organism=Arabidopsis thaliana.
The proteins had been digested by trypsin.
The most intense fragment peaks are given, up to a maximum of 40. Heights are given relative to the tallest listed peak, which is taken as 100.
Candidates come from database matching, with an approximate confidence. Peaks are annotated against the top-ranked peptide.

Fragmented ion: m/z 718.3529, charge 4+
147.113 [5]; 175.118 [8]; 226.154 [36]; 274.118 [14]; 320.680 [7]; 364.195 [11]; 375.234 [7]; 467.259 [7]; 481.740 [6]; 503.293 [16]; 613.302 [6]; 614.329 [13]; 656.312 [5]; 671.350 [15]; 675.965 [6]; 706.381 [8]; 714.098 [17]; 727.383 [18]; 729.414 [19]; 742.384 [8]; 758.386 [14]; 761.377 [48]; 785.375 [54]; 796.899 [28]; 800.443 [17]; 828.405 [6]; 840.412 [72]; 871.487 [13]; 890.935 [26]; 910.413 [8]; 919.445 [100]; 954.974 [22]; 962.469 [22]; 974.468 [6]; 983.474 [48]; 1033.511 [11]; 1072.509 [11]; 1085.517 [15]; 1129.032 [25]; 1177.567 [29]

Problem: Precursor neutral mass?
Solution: (m/z − 1.00728) × 4 = 2869.382 Da.

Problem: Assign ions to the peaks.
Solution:
- 175.12: y1
- 226.15: internal PK
- 274.12: b3-H2O
- 320.68: y5 2+
- 364.20: y6 2+
- 375.23: y3
- 467.26: internal PKPSG
- 481.74: b10 2+
- 503.29: y4
- 613.30: y17 3+
- 614.33: b6
- 714.10: precursor-NH3 4+
- 727.38: y6
- 758.39: b8
- 761.38: y13 2+
- 785.38: y23 3+
- 796.90: y14 2+
- 840.41: y15 2+
- 890.94: y16 2+
- 919.45: y17 2+
- 954.97: y18 2+
- 962.47: b10
- 974.47: y19-H2O 2+
- 983.47: y19 2+
- 1033.51: b11
- 1072.51: b22 2+
- 1085.52: y21 2+
- 1129.03: y22 2+
- 1177.57: y23 2+

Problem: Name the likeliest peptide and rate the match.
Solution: GSFPKPSGFGAGTSAPRPQSNDSHQLSR
Match probability: 99%

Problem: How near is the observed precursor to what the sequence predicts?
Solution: The calculated m/z equals 718.3537; accordingly, the error equals -1.1 ppm.